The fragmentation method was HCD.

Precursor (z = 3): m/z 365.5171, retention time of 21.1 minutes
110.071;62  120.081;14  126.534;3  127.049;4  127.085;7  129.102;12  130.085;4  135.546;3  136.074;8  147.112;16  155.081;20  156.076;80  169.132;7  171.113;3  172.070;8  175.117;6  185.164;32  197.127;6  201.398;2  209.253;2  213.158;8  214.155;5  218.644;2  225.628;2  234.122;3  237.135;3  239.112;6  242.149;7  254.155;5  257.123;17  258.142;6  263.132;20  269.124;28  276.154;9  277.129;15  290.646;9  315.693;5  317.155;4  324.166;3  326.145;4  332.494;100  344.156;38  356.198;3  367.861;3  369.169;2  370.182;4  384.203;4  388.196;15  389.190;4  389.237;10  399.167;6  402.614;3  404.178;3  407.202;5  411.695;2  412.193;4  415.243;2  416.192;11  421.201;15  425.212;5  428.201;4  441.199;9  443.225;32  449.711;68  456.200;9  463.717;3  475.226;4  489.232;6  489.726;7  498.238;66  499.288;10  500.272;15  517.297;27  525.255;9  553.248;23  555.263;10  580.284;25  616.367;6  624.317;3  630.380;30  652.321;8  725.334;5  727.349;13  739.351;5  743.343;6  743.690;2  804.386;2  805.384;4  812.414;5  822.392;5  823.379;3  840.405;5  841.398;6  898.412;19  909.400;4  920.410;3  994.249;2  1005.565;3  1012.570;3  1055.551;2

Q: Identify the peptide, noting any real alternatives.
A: VPGNFHVSTH
Est. probability: 0.99

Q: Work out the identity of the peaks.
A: 110.071 [immonium H] | 120.081 [immonium F] | 127.085 [internal PG-CO] | 155.081 [internal PG] | 156.076 [y1] | 169.132 [a2] | 172.070 [internal GN] | 197.127 [b2] | 237.135 [internal HV] | 239.112 [y2-H2O] | 254.155 [b3] | 257.123 [y2] | 269.124 [internal PGN] | 290.646 [y5²⁺] | 324.166 [internal HVS] | 326.145 [y3-H2O] | 332.494 [y9³⁺] | 344.156 [y3] | 384.203 [internal FHV] | 412.193 [y7-H2O²⁺] | 416.192 [internal PGNF] | 421.201 [y7²⁺] | 425.212 [y4-H2O] | 441.199 [y8-NH3²⁺] | 443.225 [y4] | 449.711 [y8²⁺] | 456.200 [internal GNFH] | 489.232 [y9-H2O²⁺] | 489.726 [y9-NH3²⁺] | 498.238 [y9²⁺] | 553.248 [internal PGNFH] | 580.284 [y5] | 652.321 [b6] | 727.349 [y6] | 823.379 [y7-H2O] | 841.398 [y7] | 898.412 [y8]